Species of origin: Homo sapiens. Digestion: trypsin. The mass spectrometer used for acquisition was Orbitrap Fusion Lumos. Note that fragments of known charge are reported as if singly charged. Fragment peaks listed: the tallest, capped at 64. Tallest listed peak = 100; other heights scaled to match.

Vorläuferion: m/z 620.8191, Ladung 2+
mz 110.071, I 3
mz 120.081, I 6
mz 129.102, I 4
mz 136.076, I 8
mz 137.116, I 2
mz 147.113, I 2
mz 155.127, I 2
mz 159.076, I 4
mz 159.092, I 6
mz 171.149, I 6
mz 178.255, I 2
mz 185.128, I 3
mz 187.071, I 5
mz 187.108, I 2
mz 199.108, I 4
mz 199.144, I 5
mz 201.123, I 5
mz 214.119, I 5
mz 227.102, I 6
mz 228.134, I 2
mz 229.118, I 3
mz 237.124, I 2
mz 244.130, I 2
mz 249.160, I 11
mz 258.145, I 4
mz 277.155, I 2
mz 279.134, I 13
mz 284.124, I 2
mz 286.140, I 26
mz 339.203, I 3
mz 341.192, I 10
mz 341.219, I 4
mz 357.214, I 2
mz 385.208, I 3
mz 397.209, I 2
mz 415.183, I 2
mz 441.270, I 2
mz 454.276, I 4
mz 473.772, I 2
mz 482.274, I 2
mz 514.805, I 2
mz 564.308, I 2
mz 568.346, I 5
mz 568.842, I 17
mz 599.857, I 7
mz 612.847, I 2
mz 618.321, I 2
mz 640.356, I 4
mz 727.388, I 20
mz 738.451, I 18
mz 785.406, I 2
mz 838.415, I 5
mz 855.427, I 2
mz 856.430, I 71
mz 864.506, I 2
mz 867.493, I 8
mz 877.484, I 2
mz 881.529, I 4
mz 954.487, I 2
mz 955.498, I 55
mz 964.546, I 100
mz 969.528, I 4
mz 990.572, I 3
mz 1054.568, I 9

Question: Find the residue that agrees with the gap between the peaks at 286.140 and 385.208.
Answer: Taking the difference yields 99.068, in agreement with valine (V), residue mass 99.068.

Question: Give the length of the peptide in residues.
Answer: It contains 11 residues.

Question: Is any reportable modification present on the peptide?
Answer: Yes. To report: a heavy SILAC label on K11.

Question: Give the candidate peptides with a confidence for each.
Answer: {"ADVVESWIGEK[Label:13C(6)15N(2)]": "99%"}

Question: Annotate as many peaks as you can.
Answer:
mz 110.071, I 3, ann n/a
mz 120.081, I 6, ann n/a
mz 129.102, I 4, ann n/a
mz 136.076, I 8, ann n/a
mz 137.116, I 2, ann y1-H2O
mz 147.113, I 2, ann n/a
mz 155.127, I 2, ann y1
mz 159.076, I 4, ann a2
mz 159.092, I 6, ann immonium W
mz 171.149, I 6, ann internal-VV-CO
mz 178.255, I 2, ann n/a
mz 185.128, I 3, ann n/a
mz 187.071, I 5, ann b2
mz 187.108, I 2, ann n/a
mz 199.108, I 4, ann n/a
mz 199.144, I 5, ann internal-VV
mz 201.123, I 5, ann internal-VE-CO
mz 214.119, I 5, ann n/a
mz 227.102, I 6, ann n/a
mz 228.134, I 2, ann n/a
mz 229.118, I 3, ann internal-VE
mz 237.124, I 2, ann n/a
mz 244.130, I 2, ann n/a
mz 249.160, I 11, ann n/a
mz 258.145, I 4, ann a3
mz 277.155, I 2, ann n/a
mz 279.134, I 13, ann n/a
mz 284.124, I 2, ann n/a
mz 286.140, I 26, ann b3
mz 339.203, I 3, ann n/a
mz 341.192, I 10, ann y3
mz 341.219, I 4, ann n/a
mz 357.214, I 2, ann a4
mz 385.208, I 3, ann b4
mz 397.209, I 2, ann n/a
mz 415.183, I 2, ann n/a
mz 441.270, I 2, ann n/a
mz 454.276, I 4, ann y4
mz 473.772, I 2, ann n/a
mz 482.274, I 2, ann n/a
mz 514.805, I 2, ann n/a
mz 564.308, I 2, ann n/a
mz 568.346, I 5, ann n/a
mz 568.842, I 17, ann n/a
mz 599.857, I 7, ann n/a
mz 612.847, I 2, ann n/a
mz 618.321, I 2, ann n/a
mz 640.356, I 4, ann y5
mz 727.388, I 20, ann y6
mz 738.451, I 18, ann n/a
mz 785.406, I 2, ann n/a
mz 838.415, I 5, ann y7-H2O
mz 855.427, I 2, ann n/a
mz 856.430, I 71, ann y7
mz 864.506, I 2, ann n/a
mz 867.493, I 8, ann n/a
mz 877.484, I 2, ann n/a
mz 881.529, I 4, ann n/a
mz 954.487, I 2, ann n/a
mz 955.498, I 55, ann y8
mz 964.546, I 100, ann n/a
mz 969.528, I 4, ann n/a
mz 990.572, I 3, ann n/a
mz 1054.568, I 9, ann y9

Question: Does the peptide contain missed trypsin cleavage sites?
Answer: No missed cleavages.